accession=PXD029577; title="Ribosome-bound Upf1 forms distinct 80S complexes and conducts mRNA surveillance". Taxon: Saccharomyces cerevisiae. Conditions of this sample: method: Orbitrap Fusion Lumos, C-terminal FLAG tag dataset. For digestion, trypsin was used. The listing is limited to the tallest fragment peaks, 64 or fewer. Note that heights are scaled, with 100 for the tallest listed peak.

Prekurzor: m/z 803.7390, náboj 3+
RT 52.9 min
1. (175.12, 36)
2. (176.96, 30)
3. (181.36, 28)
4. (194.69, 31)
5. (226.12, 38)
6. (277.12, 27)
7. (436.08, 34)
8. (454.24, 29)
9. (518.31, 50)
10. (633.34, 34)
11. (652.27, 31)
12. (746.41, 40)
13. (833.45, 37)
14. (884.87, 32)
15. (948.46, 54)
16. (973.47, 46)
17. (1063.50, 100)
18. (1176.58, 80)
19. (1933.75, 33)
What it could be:
1. (+42.01)-M(+15.99)NKEELLGFLLDDSIDSQKR (prob. 90%)
Molecular formula: C103H169N27O37S
Mass error: +2.4 ppm
Intensity explained: 60%
Taxon: Saccharomyces cerevisiae
Neutral mass: 2408.195 Da
Marked peaks:
175.12	y_1
518.31	y_4
633.34	y_5
746.41	y_6
833.45	y_7
948.46	y_8
973.47	b_8
1063.50	y_9
1176.58	y_10